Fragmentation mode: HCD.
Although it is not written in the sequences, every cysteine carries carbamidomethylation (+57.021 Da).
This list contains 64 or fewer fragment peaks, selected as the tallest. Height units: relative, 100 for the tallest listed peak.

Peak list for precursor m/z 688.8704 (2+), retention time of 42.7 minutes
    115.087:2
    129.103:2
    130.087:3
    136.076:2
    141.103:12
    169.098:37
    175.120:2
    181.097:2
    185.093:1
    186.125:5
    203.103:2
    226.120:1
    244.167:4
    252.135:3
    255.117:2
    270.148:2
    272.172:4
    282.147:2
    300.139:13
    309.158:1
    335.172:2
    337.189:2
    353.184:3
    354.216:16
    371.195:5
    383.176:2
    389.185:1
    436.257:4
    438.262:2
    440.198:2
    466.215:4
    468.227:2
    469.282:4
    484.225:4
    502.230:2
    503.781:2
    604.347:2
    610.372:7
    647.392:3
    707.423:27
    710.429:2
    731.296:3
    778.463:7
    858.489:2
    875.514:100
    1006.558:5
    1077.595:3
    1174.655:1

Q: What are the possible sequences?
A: TTPAMPAPPLQPR (90%)

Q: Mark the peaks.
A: {"int(PA-CO)": 141.103, "int(PA)": 169.098, "y1": 175.120, "b2-H2O": 185.093, "b2": 203.103, "int(QP)": 226.120, "int(TPA-H2O)": 252.135, "int(TPA)": 270.148, "y2": 272.172, "b3-H2O": 282.147, "int(PAM)": 300.139, "b4-H2O": 353.184, "y6++": 354.216, "b4": 371.195, "int(PPLQ)": 436.257, "y8++": 438.262, "int(PAMPA)": 468.227, "b5-H2O": 484.225, "y9++": 503.781, "int(PAPPLQ)": 604.347, "y5": 610.372, "y6": 707.423, "y7": 778.463, "y8-NH3": 858.489, "y8": 875.514, "y9": 1006.558, "y10": 1077.595, "y11": 1174.655}

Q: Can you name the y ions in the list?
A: y1, y2, y5, y6, y7, y8, y9, y10 and y11.